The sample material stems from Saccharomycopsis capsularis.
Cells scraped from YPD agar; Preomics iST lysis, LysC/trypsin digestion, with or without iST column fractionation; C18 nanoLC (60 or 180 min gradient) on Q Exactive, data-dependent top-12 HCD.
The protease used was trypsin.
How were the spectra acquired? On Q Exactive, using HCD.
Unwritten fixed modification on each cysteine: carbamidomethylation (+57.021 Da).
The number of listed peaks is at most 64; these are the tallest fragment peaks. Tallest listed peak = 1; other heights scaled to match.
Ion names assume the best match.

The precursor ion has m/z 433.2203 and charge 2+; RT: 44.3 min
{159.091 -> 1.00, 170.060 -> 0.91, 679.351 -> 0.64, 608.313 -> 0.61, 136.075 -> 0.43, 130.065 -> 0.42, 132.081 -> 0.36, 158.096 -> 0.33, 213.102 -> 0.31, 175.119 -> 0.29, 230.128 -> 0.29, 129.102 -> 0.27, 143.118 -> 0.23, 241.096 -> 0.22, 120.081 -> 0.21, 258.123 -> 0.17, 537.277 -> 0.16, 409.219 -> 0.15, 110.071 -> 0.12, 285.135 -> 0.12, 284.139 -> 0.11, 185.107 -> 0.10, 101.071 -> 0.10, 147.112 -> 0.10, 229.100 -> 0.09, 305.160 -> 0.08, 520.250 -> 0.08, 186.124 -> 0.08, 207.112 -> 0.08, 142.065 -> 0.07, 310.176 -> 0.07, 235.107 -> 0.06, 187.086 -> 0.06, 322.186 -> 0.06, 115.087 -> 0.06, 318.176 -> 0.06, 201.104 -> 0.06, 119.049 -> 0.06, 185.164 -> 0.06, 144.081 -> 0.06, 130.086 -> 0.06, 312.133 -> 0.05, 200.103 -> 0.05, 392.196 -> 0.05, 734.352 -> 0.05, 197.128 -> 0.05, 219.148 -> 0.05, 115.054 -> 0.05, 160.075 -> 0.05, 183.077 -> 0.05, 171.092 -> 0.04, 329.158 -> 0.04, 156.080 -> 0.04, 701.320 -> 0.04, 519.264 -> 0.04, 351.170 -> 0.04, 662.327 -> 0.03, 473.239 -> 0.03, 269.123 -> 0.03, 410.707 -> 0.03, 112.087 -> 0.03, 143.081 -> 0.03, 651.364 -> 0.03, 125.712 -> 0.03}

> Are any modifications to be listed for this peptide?
Nope.

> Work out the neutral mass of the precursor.
Neutral mass = 2 × (m/z − 1.00728) = 864.426 Da.

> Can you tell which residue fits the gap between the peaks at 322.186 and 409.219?
The residue matching the gap of 87.033 is serine (S), residue mass 87.032.

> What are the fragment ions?
101.07 = immonium Q | 112.09 = immonium R-17 | 115.09 = AA-28 internal | 120.08 = immonium F | 143.08 = AA internal | 159.09 = immonium W | 175.12 = y1 | 200.10 = AQ internal | 207.11 = SF-28 internal | 230.13 = a2 | 235.11 = SF internal | 258.12 = b2 | 305.16 = y2-17 | 322.19 = y2 | 329.16 = b3 | 392.20 = y3-17 | 409.22 = y3 | 519.26 = y4-18 | 520.25 = y4-17 | 537.28 = y4 | 608.31 = y5 | 662.33 = y6-17 | 679.35 = y6

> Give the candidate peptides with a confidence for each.
1. WAAQSFR (almost certain)

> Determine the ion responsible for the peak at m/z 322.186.
The ion y2 gives the peak at m/z 322.186; it corresponds to the last 2 residues (FR), charge 1+.

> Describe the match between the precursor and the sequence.
Error +2.1 ppm vs. calculated m/z 433.2194.